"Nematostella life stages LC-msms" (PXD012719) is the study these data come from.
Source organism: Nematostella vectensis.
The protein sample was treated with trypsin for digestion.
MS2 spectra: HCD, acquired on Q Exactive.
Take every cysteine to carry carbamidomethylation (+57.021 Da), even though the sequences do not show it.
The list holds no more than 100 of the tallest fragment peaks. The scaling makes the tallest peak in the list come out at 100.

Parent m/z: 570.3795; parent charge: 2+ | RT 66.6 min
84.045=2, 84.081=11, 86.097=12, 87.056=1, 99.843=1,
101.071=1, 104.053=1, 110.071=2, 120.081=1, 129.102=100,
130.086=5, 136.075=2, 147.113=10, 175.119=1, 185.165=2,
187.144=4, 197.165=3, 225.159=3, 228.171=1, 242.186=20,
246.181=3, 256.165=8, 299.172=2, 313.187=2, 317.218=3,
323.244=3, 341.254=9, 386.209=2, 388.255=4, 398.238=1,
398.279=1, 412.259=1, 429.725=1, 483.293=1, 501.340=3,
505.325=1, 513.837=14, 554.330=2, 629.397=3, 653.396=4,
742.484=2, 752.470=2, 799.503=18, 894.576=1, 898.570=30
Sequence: LKVGLQIAAVK
Conf.: very strong
Not ruled out: none in contention
Modifications: none; Backbone bonds with an ion: 10 of 10; Species: Nematostella vectensis
Marked peaks: 147.11 [y1]; 246.18 [y2]; 317.22 [y3]; 388.26 [y4]; 501.34 [y5]; 629.40 [y6]; 742.48 [y7]; 799.50 [y8]; 898.57 [y9]; 513.84 [y10^2+]; 242.19 [b2]; 341.25 [b3]; 398.28 [b4]; 894.58 [b9]; 129.10 [y1-H2O]; 130.09 [y1-NH3]; 228.17 [y2-H2O]; 505.33 [y10-NH3^2+]; 225.16 [b2-NH3]; 323.24 [b3-H2O]; 256.17 [int(IAA)]; 299.17 [int(GLQ)]; 313.19 [int(QIA)]; 398.24 [int(VGLQ)]; 84.05 [imm. Q-NH3]; 84.08 [imm. K-NH3]; 86.10 [imm. L/I]; 101.07 [imm. Q]